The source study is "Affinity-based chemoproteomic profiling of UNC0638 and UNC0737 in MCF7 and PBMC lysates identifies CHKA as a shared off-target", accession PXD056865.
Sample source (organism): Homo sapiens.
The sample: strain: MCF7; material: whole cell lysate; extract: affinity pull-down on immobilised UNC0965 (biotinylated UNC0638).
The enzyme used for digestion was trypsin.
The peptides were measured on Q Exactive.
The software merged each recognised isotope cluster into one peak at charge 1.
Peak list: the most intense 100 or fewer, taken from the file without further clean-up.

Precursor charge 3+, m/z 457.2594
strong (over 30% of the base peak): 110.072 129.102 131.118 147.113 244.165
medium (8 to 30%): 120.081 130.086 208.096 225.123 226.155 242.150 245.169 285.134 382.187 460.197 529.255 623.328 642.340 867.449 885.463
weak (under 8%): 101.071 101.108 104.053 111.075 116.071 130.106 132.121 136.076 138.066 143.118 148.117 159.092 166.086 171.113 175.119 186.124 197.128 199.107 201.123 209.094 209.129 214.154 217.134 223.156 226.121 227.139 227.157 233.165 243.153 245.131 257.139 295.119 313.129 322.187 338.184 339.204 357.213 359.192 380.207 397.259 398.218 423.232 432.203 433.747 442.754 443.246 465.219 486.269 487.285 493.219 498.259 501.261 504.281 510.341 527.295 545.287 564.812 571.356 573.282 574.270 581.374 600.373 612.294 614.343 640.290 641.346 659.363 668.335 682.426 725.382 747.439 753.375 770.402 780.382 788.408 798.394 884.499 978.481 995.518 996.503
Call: IQPFHFIKDPK (confidence 99%)
Calculated mass: 1368.7554 Da; Precursor mass error: +0.7 ppm; Explained intensity: 63%; Backbone bonds with an ion: 9 of 10; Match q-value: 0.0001; From protein: F-box only protein 22 (FBXO22, Q8NEZ5); Protein positions: 187-197; Species: Homo sapiens; Precursor neutral mass: 1368.756 Da
What each peak is: 147.113 [y1], 244.165 [y2], 359.192 [y3], 487.285 [y4], 600.373 [y5], 747.439 [y6], 884.499 [y7], 442.754 [y7^2], 564.812 [y9^2], 242.150 [b2], 339.204 [b3], 486.269 [b4], 623.328 [b5], 770.402 [b6], 129.102 [y1-H2O], 130.086 [y1-NH3], 226.155 [y2-H2O], 227.139 [y2-NH3], 433.747 [y7-H2O^2], 225.123 [b2-NH3], 753.375 [b6-NH3], 214.154 [a2], 357.213 [internal IKD], 382.187 [internal PFH], 398.218 [internal HFI], 432.203 [internal FHF], 504.281 [internal FIKD], 529.255 [internal PFHF], 545.287 [internal FHFI], 642.340 [internal PFHFI], 101.071 [imm. Q], 101.108 [imm. K], 110.072 [imm. H], 120.081 [imm. F], 111.075 [imm. H M+1], 130.106 [y1-H2O M+1], 148.117 [y1 M+1], 227.157 [y2-H2O M+1], 243.153 [b2 M+1], 245.169 [y2 M+1]